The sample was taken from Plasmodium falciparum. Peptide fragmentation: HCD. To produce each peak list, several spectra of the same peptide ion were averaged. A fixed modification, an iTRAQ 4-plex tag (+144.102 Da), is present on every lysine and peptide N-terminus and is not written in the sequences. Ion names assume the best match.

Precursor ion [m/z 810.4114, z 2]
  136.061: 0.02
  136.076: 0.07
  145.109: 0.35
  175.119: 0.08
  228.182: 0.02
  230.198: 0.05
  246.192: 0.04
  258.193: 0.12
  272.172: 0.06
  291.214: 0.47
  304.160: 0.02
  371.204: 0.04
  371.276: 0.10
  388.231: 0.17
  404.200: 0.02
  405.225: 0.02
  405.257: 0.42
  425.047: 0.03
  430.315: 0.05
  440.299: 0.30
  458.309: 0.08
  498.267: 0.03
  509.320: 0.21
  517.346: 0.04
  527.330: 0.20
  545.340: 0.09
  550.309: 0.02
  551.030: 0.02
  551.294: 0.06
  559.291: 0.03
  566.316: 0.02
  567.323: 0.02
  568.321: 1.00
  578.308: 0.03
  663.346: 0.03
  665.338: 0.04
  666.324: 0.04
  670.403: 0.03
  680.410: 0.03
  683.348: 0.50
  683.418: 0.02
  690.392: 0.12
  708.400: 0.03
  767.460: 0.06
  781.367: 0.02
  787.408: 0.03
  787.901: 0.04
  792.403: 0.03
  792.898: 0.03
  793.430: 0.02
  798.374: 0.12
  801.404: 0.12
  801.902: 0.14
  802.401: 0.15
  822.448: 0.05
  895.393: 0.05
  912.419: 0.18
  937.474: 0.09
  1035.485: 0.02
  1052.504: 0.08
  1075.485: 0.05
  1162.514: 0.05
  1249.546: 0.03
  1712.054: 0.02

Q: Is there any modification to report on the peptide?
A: No, none.

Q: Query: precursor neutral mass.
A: It comes to 1618.808 Da, via (m/z − 1.00728) × 2.

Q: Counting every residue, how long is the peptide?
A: Peptide length = 11 residues.

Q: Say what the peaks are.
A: 136.076 is Imm-Y; 145.109 is tag ion; 230.198 is a_1; 258.193 is b_1; 291.214 is y_1; 371.276 is b_2; 388.231 is y_2-NH3; 405.257 is y_2; 430.315 is a_3; 440.299 is b_3-H2O; 458.309 is b_3; 517.346 is a_4; 527.330 is b_4-H2O; 545.340 is b_4; 550.309 is y_3-H2O; 551.294 is y_3-NH3; 568.321 is y_3; 665.338 is y_4-H2O; 666.324 is y_4-NH3; 680.410 is a_5; 683.348 is y_4; 690.392 is b_5-H2O; 708.400 is b_5; 798.374 is y_5; 801.404 is p-H2O++; 801.902 is p-NH3++; 802.401 is p-NH3++ iso1; 822.448 is b_6; 895.393 is y_6-NH3; 912.419 is y_6; 937.474 is b_7; 1052.504 is b_8; 1075.485 is y_7; 1162.514 is y_8; 1249.546 is y_9

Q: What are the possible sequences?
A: ILSSYNDDYNK
Certainty: confident
Other possibilities: none found

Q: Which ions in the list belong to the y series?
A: y1, y2, y3, y4, y5, y6, y7, y8 and y9.

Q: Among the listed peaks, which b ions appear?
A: b1, b2, b3, b4, b5, b6, b7 and b8.